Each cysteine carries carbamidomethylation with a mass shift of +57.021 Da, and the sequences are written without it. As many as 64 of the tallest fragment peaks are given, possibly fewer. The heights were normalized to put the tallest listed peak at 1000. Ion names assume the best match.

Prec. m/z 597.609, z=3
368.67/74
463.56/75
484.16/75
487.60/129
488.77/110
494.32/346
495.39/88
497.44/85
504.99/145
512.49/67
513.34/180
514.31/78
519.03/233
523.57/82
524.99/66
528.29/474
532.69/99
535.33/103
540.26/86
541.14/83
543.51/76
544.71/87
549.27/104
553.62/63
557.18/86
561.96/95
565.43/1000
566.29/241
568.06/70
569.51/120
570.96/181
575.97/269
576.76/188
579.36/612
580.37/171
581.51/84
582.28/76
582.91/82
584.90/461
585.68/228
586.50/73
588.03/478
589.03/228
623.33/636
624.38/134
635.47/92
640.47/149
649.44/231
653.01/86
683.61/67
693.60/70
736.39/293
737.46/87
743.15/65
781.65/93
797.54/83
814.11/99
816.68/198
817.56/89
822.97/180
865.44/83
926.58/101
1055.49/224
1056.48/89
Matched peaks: y4 = 494.32, y5 +E = 623.33, y6 +I = 736.39, y6^2+ = 368.67, y7 +E = 865.44, b8 = 797.54, b9 +E = 926.58, b10 +E = 1055.49, b10^2+ = 528.29, b11^2+ +I = 584.90, b12^2+ +E = 649.44, b15^2+ +SIM[+15.9949] = 822.97, b11-18^2+ = 575.97, b12-18^2+ = 640.47, b15-18^2+ = 814.11, y4 iso1 = 495.39, y5 iso1 = 624.38, y6 iso1 = 737.46, b10 iso1 = 1056.48
Sequence: ASGEHVTDEEIESIM[+15.9949]K, probability 0.50; or ASGEHVTDEELESLM[+15.9949]K, probability 0.50

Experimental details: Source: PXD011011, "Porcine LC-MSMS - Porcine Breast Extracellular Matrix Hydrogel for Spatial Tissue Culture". Derived from Sus scrofa domesticus. The sample: material: decellularized breast fatty tissue extracellular matrix. Enzyme used for proteolysis: trypsin. The data come from LTQ Orbitrap Elite. Fragment tolerance: 0.5 m/z.